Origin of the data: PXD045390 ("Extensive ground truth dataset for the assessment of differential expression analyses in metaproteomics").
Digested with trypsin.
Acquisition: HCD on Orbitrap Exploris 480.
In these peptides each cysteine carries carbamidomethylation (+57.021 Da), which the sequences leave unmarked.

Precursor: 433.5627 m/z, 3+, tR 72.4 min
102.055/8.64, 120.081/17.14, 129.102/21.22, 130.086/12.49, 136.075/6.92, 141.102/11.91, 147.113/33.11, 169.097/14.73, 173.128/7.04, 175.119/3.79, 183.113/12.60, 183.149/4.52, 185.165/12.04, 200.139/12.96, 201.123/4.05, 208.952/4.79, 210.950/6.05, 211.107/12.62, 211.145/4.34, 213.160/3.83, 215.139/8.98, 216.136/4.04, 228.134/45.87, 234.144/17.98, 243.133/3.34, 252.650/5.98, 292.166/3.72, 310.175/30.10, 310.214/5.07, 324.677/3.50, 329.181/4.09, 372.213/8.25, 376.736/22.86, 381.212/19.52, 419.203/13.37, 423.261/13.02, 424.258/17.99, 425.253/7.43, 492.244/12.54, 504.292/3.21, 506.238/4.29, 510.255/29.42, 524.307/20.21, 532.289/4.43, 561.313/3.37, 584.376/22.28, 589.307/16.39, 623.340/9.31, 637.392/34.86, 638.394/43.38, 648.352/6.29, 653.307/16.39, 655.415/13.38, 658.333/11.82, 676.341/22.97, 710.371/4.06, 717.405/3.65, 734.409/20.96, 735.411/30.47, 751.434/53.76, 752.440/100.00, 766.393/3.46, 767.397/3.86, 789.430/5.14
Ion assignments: immonium E (102.055) | immonium F (120.081) | y(1)-H2O (129.102) | y(1)-NH3 (130.086) | y(1) (147.113) | y(2)-H2O (216.136) | y(2) (234.144) | y(3) (381.212) | b(3) (419.203) | y(4)-H2O (492.244) | a(4) (504.292) | y(4) (510.255) | b(4) (532.289) | a(5) (561.313) | b(5) (589.307) | y(5) (623.340) | b(6)-H2O (658.333) | b(6) (676.341) | y(6) (710.371) | y(7) (767.397) | b(7) (789.430)
Leading candidate: FRDLGSLEFSK
P(correct): 0.99
Mods: none; Chemical formula: C59H91N15O18; Monoisotopic mass: 1297.6667 Da; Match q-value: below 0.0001
Further peaks fit a co-eluting peptide: INLTLYK/2 at m/z 432.76, with b(2) (228.134) | y(2) (310.175) | y(3) (423.261) | y(4) (524.307) | y(5) (637.392) | y(6) (751.434)